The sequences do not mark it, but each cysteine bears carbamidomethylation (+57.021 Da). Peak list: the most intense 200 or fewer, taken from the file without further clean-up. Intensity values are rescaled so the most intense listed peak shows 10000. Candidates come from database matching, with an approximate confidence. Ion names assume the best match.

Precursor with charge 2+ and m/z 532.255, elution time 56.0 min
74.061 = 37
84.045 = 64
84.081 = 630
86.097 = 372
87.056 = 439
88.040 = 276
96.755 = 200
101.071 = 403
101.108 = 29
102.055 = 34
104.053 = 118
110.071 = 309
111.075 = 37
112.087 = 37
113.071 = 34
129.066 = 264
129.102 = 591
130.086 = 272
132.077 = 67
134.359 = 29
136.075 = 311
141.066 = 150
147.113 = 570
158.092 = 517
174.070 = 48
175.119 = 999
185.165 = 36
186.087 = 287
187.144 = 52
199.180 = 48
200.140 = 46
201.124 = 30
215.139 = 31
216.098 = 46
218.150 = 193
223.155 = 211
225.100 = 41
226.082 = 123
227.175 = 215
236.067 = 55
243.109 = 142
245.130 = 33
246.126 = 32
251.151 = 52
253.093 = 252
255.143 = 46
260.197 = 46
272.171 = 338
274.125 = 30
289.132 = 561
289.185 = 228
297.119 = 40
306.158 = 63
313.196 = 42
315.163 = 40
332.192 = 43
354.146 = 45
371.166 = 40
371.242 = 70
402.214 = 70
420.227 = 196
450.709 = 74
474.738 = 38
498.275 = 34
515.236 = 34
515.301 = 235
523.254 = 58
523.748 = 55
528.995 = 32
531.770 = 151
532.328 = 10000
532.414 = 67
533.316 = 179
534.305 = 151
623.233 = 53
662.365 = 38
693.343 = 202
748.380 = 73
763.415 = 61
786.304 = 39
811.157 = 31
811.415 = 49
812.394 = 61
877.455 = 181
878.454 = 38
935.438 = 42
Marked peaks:
y1 +K 147.113
y2 +A 218.150
y3 +A 289.185
y4 +M 420.227
y6 +CI 693.343
y8 +NQ 935.438
b2 +GA 129.066
b3 +N 243.109
b4 +Q 371.166
y1-H2O 129.102
y1-NH3 130.086
y2-H2O 200.140
y2-NH3 201.124
y4-H2O 402.214
b3-H2O 225.100
b3-NH3 226.082
a2 101.071
precursor-H2O++ 523.254
Imm-Q-NH3 84.045
Imm-K-NH3 84.081
Imm-L/I 86.097
Imm-N 87.056
Imm-K 101.108
Imm-M 104.053
Peptide: GANQCIMAAK
How sure: firm
Molecular formula: C42H74N14O14S2; Calculated mass: 1062.4950 Da; Backbone bonds with an ion: 7 of 9
Probable co-eluting peptide: NANTQYVPR, 2+, precursor 531.77. Ions: y1 175.119, b2 186.087, y2 272.171, y3 371.242, y4 534.305, y5 662.365, y7 877.455

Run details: The sample was sourced from Trichoplax sp. H2. Metaproteomics of whole Trichoplax H2 animals hosting two intracellular bacterial symbionts. Pooled samples of 10 or 30 individuals were analysed to characterise symbiont physiology. No experimental contrast between conditions is designed. Conditions of this sample: material: whole animals. Enzyme used for proteolysis: trypsin. Mass spectrometer Q Exactive, fragmentation HCD.